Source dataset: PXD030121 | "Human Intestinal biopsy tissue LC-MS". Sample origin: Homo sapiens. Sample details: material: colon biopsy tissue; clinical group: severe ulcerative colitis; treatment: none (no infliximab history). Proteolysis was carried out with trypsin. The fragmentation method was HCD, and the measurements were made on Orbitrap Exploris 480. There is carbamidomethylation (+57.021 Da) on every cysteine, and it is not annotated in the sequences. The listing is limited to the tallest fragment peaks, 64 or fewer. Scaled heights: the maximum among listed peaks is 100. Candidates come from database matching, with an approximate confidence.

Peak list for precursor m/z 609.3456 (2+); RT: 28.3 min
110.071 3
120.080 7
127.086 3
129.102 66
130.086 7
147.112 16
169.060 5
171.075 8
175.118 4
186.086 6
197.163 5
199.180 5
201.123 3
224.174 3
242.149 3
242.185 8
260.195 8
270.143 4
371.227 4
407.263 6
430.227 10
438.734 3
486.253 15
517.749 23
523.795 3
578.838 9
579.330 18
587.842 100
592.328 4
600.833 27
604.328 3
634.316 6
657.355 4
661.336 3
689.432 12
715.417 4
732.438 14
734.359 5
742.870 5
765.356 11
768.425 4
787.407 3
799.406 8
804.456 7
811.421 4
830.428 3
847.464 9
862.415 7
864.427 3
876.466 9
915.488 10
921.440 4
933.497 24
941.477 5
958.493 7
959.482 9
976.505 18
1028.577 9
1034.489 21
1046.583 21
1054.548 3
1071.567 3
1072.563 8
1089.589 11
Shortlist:
- KLEDGPK[Carbamyl]FLK (confidence 90%)
PTMs: carbamylation on K7
Backbone bonds with an ion: 7 of 9
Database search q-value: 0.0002
Precursor neutral mass: 1216.677 Da
Assignments: 129.102 [y1-18], 600.833 [prec-17^2], 976.505 [y8], 147.112 [y1], 486.253 [b4], 732.438 [y6], 1089.589 [y9], 959.482 [y8-17], 847.464 [y7], 1072.563 [y9-17], 260.195 [y2], 242.185 [b2], 130.086 [y1-17], 958.493 [b8], 120.080 [immonium F], 407.263 [y3], 371.227 [b3], 811.421 [b7], 715.417 [y6-17], 1071.567 [b9], 1054.548 [b9-17], 224.174 [b2-18]